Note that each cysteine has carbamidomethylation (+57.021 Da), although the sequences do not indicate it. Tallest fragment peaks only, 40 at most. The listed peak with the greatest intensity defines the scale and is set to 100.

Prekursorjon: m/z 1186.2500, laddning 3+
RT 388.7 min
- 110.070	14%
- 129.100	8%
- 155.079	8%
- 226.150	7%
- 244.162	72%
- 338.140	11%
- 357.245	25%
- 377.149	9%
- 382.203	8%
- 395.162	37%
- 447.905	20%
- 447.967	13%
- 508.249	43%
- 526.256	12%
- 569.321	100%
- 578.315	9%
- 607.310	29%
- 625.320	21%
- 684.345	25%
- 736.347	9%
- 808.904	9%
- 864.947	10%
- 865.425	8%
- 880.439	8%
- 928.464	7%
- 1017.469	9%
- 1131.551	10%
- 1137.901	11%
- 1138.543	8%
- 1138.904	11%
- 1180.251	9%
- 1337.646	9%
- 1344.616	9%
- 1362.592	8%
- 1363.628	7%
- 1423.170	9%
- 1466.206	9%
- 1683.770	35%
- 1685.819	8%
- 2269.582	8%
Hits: {"SGPGGGLVEEGELIEVVHLPLEGAQAFADDPDIPK at M+1": "50%", "SGPGGGLVEEGELIEVVHLPLEGAQ(deam)AFADDPDIPK": "10%"}
The 1 Da shift has two readings: isotope or deamidation.
Peak assignments (top candidate): 110.070 = immonium H, 129.100 = y1-H2O, 155.079 = GP internal, 226.150 = y2-H2O, 244.162 = y2, 338.140 = b5-H2O, 357.245 = y3, 382.203 = PGGGL internal, 395.162 = b6-H2O, 508.249 = b7-H2O, 526.256 = b7, 569.321 = y5, 607.310 = b8-H2O, 625.320 = b8, 684.345 = y6, 736.347 = b9-H2O, 880.439 = b18²⁺, 1017.469 = y9, 1137.901 = y33³⁺, 1180.251 = prec-NH3³⁺, 1344.616 = y13, 1466.206 = y27²⁺

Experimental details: Species: Homo sapiens. Sample conditions: extract: multidrug inhibitor bead kinase enrichment; method: 2 m monolithic silica-C18 column, Q Exactive. Peptides were produced with trypsin as the protease. Precursors were fragmented using HCD.